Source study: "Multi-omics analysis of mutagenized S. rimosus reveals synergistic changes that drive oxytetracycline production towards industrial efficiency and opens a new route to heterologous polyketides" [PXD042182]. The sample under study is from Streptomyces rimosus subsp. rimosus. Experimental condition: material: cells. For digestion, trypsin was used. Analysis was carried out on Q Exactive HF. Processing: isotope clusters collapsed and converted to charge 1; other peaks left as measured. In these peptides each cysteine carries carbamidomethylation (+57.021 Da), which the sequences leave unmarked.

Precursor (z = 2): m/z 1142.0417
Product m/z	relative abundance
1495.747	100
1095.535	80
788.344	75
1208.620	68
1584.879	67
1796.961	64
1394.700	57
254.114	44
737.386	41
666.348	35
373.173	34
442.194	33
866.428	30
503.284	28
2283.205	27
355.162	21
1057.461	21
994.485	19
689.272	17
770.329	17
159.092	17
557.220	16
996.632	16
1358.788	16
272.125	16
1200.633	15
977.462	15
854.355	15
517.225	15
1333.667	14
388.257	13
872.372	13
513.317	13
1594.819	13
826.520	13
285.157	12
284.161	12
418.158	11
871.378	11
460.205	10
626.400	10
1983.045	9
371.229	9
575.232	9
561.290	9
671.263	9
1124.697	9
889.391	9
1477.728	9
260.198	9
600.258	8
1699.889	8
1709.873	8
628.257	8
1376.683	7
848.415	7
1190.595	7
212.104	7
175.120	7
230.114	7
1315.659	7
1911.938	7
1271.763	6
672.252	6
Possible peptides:
  [Acetyl]-TQTSDNVTWLTQEAYDQLK: confident, 99%
Modified residues: acetylation on the N-terminus
Molecular formula: C99H151N25O37
Calculated monoisotopic mass: 2282.0703 Da
Mass error: -0.6 ppm
Explained intensity: 70%
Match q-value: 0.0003
Protein match: Transcription elongation factor GreA (greA, A0ABY3Z1D4)
Species: Streptomyces rimosus
Precursor neutral mass: 2282.069 Da
Residues whose order the peaks leave open: T1-Q2, L18-K19
Peak annotations: y2 (260.198); y3 (388.257); y4 (503.284); y5 (666.348); y6 (737.386); y7 (866.428); y8 (994.485); y9 (1095.535); y10 (1208.620); y11 (1394.700); y12 (1495.747); y13 (1594.819); b2 (272.125); b3 (373.173); b4 (460.205); b5 (575.232); b6 (689.272); b7 (788.344); b8 (889.391); y3-NH3 (371.229); y7-H2O (848.415); y8-NH3 (977.462); y11-H2O (1376.683); y12-H2O (1477.728); b2-H2O (254.114); b3-H2O (355.162); b4-H2O (442.194); b5-H2O (557.220); b6-H2O (671.263); b6-NH3 (672.252); b7-H2O (770.329); b8-H2O (871.378); b8-NH3 (872.372); b9-H2O (1057.461); int(QT-H2O) (212.104); int(QT) (230.114); int(TSDN) (418.158); immonium W (159.092)